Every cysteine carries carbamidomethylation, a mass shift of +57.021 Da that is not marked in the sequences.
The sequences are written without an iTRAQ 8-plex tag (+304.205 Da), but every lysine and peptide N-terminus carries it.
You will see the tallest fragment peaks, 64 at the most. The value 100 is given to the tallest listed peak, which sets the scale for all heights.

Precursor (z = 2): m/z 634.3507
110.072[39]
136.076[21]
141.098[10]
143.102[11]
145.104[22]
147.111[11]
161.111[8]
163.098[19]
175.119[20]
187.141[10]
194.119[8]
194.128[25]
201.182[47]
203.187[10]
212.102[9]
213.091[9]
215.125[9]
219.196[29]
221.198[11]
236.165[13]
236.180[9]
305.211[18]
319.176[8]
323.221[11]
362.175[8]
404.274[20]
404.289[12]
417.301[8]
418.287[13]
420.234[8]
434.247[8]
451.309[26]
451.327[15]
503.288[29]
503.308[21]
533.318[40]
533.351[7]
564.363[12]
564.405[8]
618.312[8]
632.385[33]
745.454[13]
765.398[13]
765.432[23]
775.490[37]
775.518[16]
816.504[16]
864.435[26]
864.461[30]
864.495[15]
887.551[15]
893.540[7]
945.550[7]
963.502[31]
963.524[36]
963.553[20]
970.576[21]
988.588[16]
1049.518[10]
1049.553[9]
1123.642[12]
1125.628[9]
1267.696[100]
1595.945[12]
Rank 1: VVFDLAGSR [0.90]
Mods: only the fixed ones
Chemical formula: C50[13C]7H94N15[15N]O16
Calculated monoisotopic mass: 1266.7239 Da
Precursor mass error: -29.2 ppm
Peak annotations: 175.119: y1+; 305.211: whole tag; 319.176: y3+; 404.274: b1+; 503.288: y5+; 618.312: y6+; 765.398: y7+; 765.432: b4+; 864.461: y8+; 988.588: b7-H2O+

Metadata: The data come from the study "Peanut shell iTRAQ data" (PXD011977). Sample: Arachis hypogaea. The proteins had been digested by trypsin. Analysis was carried out on TripleTOF 5600.